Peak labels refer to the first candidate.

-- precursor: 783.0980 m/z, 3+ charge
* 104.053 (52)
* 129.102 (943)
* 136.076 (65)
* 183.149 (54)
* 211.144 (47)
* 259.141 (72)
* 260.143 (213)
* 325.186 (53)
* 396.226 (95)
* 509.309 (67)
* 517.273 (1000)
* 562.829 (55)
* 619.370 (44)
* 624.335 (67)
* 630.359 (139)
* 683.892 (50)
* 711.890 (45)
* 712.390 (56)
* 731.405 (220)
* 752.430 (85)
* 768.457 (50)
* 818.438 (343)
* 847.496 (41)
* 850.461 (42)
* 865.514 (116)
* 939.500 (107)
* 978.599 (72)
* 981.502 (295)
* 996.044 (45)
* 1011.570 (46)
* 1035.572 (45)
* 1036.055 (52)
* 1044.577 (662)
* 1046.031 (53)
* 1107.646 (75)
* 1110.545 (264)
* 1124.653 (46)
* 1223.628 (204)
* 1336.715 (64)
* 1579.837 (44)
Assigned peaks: {"y5": 517.273, "y5++": 259.141, "y6 +I": 630.359, "y7 +T": 731.405, "y8 +S": 818.438, "y9 +Y": 981.502, "y10 +E": 1110.545, "y11 +I": 1223.628, "y12 +I": 1336.715, "y14 +DK": 1579.837, "y17++ +NAI": 939.500, "y18++ +L": 996.044, "y19++ +P": 1044.577, "b2 +MK": 260.143, "b9": 1011.570, "b10 +I": 1124.653, "b10++": 562.829, "b11++ +I": 619.370, "b12++ +E": 683.892, "y19-H2O++": 1035.572, "y19-NH3++": 1036.055, "b15-H2O++": 850.461, "int. PL-CO": 183.149, "int. PL": 211.144, "int. PLN": 325.186, "int. PLNA": 396.226, "int. PLNAI": 509.309, "int. PLNAID": 624.335, "imm M": 104.053, "imm Y": 136.076}
Suggested sequence: MKPLNAIDKIIEYSTIPGTSR (near certain)
Chemical formula: C104H175N27O32S
Calculated monoisotopic mass: 2346.2617 Da
Cleavages seen: 12 of 20
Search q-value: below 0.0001
Protein match: Peptidase M15B and M15C DD-carboxypeptidase VanY/endolysin (Celly_0615, F0RAQ7)
Location: 106-126
Organism: Cellulophaga lytica
Measured neutral mass: 2346.272 Da
Residues the ladder does not order: M1-K2, N5-I7, D8-K9, P17-R21

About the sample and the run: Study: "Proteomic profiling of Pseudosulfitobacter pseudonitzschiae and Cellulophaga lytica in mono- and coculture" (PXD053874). Species listed for the study: Cellulophaga lytica and Pseudosulfitobacter pseudonitzschiae. Conditions of this sample: material: cells from agar colonies; medium: RMAR agar (1.2% agar). The enzyme used for digestion was trypsin. The spectra come from Orbitrap Exploris 480, and fragmentation was by HCD.